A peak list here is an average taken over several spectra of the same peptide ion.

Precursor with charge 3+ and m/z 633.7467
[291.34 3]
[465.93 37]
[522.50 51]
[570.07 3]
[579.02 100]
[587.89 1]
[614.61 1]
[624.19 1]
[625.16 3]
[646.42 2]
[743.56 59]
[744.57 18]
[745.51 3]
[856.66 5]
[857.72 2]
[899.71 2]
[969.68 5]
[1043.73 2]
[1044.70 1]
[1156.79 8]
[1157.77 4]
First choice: [iTRAQ4plex]-ITAIK[iTRAQ4plex]DIIPILEK[iTRAQ4plex]
ID confidence: high
Modified residues: an iTRAQ 4-plex tag on the N-terminus, an iTRAQ 4-plex tag on K5 and an iTRAQ 4-plex tag on K13; Formula: C81[13C]9H159N18[15N]3O22; Intensity explained: 96%; Cleavages seen: 5 of 12; From protein: Chaperonin 60 subunit alpha 1, chloroplastic (CPN60A1, P21238); Organism: Arabidopsis thaliana; Residues whose order the peaks leave open: I1-D6, I10-E12
Peak identities: 291.34 -> y1; 646.42 -> y4; 743.56 -> y5; 856.66 -> y6; 969.68 -> y7; 465.93 -> b6^2+; 1043.73 -> b7; 522.50 -> b7^2+; 1156.79 -> b8; 579.02 -> b8^2+; 570.07 -> b8-H2O^2+; 744.57 -> y5 isotope; 857.72 -> y6 isotope; 1044.70 -> b7 isotope; 1157.77 -> b8 isotope

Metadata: In terms of species, the sample is from Arabidopsis thaliana. The data were collected using CID fragmentation. Fragment masses are of low resolution, good to about 0.5 m/z.